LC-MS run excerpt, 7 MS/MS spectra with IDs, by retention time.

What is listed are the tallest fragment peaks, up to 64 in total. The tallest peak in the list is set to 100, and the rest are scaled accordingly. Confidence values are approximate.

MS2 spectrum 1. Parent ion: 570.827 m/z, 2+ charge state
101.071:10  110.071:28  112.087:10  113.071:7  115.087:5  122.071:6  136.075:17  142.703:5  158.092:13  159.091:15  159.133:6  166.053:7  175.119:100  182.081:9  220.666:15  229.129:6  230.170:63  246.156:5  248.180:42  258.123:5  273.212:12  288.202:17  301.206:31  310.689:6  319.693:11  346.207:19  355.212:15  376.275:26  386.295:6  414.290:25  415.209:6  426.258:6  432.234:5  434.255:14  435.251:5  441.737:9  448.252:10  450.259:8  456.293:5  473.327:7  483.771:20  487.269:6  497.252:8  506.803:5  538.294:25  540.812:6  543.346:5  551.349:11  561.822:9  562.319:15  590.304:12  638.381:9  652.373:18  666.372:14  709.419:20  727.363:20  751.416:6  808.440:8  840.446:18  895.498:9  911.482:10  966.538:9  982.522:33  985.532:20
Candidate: [+229.1629]-ALHSAWAR [secure]
Formula: C49[13C]4H82N15[15N]O12
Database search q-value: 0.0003
From protein: Type VI secretion system ATPase TssH (clpV, A0A6P1ZHG3)
Residues: 478-485
Marked peaks: 175.119 = y1, 230.170 = intact tag, 301.206 = b1, 110.071 = imm. H, 414.290 = b2, 483.771 = b7++, 709.419 = b5, 727.363 = y6, 346.207 = b5-H2O++, 840.446 = y7, 562.319 = p-NH3++, 355.212 = b5++, 159.091 = imm. W, 158.092 = y1-NH3, 273.212 = a1, 590.304 = y5, 319.693 = b4++, 551.349 = b3, 448.252 = b6++, 112.087 = imm. R-NH3, 638.381 = b4, 966.538 = b7, 895.498 = b6, 561.822 = p-H2O++, 229.129 = y2-NH3, 415.209 = y3-NH3, 386.295 = a2, 310.689 = b4-H2O++, 246.156 = y2, 432.234 = y3, 258.123 = internal AW

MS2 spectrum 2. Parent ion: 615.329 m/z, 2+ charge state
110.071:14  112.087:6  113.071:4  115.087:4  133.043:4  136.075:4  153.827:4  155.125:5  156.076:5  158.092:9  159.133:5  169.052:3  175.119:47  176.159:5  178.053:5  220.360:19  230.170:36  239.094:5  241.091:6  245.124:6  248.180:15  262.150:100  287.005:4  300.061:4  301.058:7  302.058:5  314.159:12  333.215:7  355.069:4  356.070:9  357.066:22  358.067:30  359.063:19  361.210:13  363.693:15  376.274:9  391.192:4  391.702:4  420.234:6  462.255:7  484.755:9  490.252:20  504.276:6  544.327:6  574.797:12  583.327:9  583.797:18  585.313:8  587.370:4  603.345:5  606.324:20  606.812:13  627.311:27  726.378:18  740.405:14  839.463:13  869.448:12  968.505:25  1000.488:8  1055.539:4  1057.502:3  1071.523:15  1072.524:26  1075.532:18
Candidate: [+229.1629]-MEHVLESR [secure]
Formula: C49[13C]4H89N14[15N]O16S
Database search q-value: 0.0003
Marked peaks: 262.150 = y2, 175.119 = y1, 230.170 = intact tag, 627.311 = b3, 968.505 = b6, 606.324 = p-H2O++, 490.252 = b2, 726.378 = b4, 363.693 = b4++, 110.071 = imm. H, 740.405 = y6, 606.812 = p-NH3++, 839.463 = b5, 361.210 = b1, 869.448 = y7, 484.755 = b6++, 158.092 = y1-NH3, 462.255 = a2, 333.215 = a1, 504.276 = y4, 245.124 = y2-NH3, 112.087 = imm. R-NH3, 420.234 = b5++, 603.345 = y5, 1055.539 = b7, 391.192 = y3

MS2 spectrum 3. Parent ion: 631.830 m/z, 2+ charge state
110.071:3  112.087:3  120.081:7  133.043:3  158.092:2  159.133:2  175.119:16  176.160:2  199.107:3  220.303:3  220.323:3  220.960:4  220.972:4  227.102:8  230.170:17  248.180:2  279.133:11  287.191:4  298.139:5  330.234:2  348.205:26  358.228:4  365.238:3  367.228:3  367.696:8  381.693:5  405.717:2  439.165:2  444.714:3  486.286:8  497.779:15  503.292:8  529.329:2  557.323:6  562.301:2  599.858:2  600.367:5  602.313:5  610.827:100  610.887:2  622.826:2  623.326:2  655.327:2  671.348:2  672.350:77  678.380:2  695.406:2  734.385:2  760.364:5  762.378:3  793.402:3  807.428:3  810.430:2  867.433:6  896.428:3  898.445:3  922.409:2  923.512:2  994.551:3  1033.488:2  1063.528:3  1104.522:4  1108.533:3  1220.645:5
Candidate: [+229.1629]-HFMDQLSR [probable]
Formula: C52[13C]4H88N15[15N]O15S
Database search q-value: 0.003
From protein: phosphoglycolate phosphatase (DQK91_12025, A0A6P1ZIB3)
Residues: 215-222
Marked peaks: 230.170 = intact tag, 175.119 = y1, 503.292 = y4, 120.081 = imm. F, 760.364 = b4, 896.428 = y7, 110.071 = imm. H, 112.087 = imm. R-NH3, 367.228 = b1, 444.714 = b5++, 623.326 = p-H2O++ isotope, 622.826 = p-H2O++, 158.092 = y1-NH3

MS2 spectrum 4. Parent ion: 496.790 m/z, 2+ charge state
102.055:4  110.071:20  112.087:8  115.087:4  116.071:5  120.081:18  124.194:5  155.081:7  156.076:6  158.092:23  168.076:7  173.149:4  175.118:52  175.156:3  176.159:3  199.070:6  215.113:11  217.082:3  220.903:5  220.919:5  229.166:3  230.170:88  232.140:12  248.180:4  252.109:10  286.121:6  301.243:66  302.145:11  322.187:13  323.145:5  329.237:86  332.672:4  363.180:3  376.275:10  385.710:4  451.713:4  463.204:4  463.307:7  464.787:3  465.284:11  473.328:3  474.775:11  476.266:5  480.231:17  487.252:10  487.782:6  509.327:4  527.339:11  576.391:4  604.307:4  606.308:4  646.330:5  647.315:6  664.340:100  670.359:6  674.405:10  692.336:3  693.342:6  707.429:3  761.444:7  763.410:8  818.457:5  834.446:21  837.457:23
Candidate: [+229.1629]-VPTFSGR [probable]
Formula: C42[13C]4H74N11[15N]O12
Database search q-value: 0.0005
Marked peaks: 664.340 = y6, 230.170 = intact tag, 329.237 = b1, 301.243 = a1, 175.118 = y1, 158.092 = y1-NH3, 120.081 = imm. F, 232.140 = y2, 215.113 = y2-NH3, 302.145 = y3-NH3, 527.339 = b3, 674.405 = b4, 112.087 = imm. R-NH3, 761.444 = b5, 647.315 = y6-NH3, 487.782 = p-H2O++, 818.457 = b6, 646.330 = y6-H2O, 509.327 = b3-H2O, 332.672 = y6++

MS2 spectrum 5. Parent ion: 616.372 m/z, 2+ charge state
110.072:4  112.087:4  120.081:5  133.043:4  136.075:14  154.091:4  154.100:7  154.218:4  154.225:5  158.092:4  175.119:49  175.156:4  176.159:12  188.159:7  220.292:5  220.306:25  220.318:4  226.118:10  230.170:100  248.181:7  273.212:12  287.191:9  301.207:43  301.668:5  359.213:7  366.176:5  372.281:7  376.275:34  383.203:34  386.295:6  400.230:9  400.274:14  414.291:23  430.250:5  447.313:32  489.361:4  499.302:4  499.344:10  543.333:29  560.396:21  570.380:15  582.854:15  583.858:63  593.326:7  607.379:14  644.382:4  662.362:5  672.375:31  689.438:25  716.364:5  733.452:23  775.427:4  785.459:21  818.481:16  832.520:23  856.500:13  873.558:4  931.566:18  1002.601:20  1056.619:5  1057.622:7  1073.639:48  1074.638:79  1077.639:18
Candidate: [+229.1629]-GLVAYVPQR [secure]
Formula: C54[13C]4H95N14[15N]O14
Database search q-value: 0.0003
Marked peaks: 230.170 = intact tag, 175.119 = y1, 383.203 = y3-NH3, 570.380 = b4, 136.075 = imm. Y, 400.274 = b2, 499.344 = b3, 287.191 = b1, 400.230 = y3, 372.281 = a2, 1057.622 = b8, 662.362 = y5, 499.302 = y4, 158.092 = y1-NH3, 112.087 = imm. R-NH3
Likely co-fragmented peptide: [+229.1629]-EAIELAK[+229.1629] (2+, m/z 616.39): 376.275 = y1, 430.250 = b2, 447.313 = y2, 543.333 = b3, 560.396 = y3, 672.375 = b4, 689.438 = y4, 785.459 = b5, 856.500 = b6, 873.558 = y6

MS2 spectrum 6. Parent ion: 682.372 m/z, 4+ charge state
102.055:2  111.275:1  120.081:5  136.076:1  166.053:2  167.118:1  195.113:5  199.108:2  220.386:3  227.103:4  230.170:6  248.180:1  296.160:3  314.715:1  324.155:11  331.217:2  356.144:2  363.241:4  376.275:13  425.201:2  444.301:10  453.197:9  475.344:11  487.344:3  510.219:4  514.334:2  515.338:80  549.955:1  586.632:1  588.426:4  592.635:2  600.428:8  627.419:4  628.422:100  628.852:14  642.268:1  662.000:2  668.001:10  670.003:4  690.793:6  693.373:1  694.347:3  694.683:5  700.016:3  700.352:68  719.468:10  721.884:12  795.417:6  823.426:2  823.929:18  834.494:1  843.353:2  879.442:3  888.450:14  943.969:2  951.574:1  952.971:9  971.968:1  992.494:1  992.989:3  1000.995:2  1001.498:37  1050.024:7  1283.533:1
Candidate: [+229.1629]-TLAIPPEEGFGEHREDMIVK[+229.1629] [secure]
Formula: C116[13C]8H198N28[15N]2O36S
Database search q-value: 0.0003
From protein: Peptidyl-prolyl cis-trans isomerase (DQK91_18360, A0A6P1ZF70)
Residues: 60-79
Marked peaks: 628.422 = b4, 515.338 = b3, 700.352 = y16+++, 1001.498 = y15++, 823.929 = y12++, 888.450 = y13++, 628.852 = y8++, 376.275 = y1, 721.884 = y10++, 475.344 = y2, 324.155 = internal PPE, 444.301 = b2, 668.001 = y15+++, 719.468 = y4, 952.971 = y14++, 453.197 = internal PPEE, 600.428 = a4, 1050.024 = y16++, 795.417 = y11++, 230.170 = intact tag, 120.081 = imm. F, 195.113 = internal PP, 227.103 = internal PE, 588.426 = y3, 510.219 = internal PPEEG, 670.003 = b16+++, 487.344 = a3, 992.989 = y15-NH3++, 879.442 = y13-H2O++, 356.144 = internal PEE, 331.217 = b1, 199.108 = internal PE-CO, 592.635 = y13+++, 102.055 = imm. E, 943.969 = y14-H2O++, 167.118 = internal PP-CO, 693.373 = y9++, 992.494 = y15-H2O++, 951.574 = b7, 834.494 = y5

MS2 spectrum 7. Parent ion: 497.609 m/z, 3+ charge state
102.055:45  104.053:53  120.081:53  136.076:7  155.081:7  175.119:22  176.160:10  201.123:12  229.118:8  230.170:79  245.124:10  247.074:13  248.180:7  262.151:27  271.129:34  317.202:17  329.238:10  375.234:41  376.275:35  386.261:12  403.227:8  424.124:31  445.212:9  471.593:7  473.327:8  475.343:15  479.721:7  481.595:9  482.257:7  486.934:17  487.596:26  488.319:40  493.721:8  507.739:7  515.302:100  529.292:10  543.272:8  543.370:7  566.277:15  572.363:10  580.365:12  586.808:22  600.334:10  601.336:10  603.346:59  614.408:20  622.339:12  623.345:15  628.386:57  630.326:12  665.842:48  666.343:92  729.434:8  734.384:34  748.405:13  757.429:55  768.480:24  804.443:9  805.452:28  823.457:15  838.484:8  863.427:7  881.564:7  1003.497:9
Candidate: [+229.1629]-VADLEMDLISR [secure]
Formula: C61[13C]4H112N15[15N]O21S
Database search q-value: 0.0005
From protein: DNA-binding response regulator (DQK91_11650, A0A6P1ZIN5)
Residues: 130-140
Marked peaks: 515.302 = b3, 230.170 = intact tag, 603.346 = y5, 628.386 = b4, 757.429 = b5, 104.053 = imm. M, 102.055 = imm. E, 375.234 = y3, 488.319 = y4, 734.384 = y6, 262.151 = y2, 175.119 = y1, 329.238 = b1, 245.124 = y2-NH3, 1003.497 = b7, 729.434 = a5, 863.427 = y7

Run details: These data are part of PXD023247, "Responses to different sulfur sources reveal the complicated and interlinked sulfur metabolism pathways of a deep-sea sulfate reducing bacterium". Taxon: Oceanidesulfovibrio marinus. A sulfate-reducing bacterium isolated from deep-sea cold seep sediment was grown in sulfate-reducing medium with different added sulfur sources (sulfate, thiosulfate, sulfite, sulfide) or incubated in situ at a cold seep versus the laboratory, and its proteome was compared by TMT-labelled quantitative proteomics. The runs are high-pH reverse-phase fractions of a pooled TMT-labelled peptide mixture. Conditions of this sample: run type: fraction series; strain: CS1; material: cells. The proteins had been digested by trypsin. Acquisition details: instrument Q Exactive Plus, fragmentation HCD.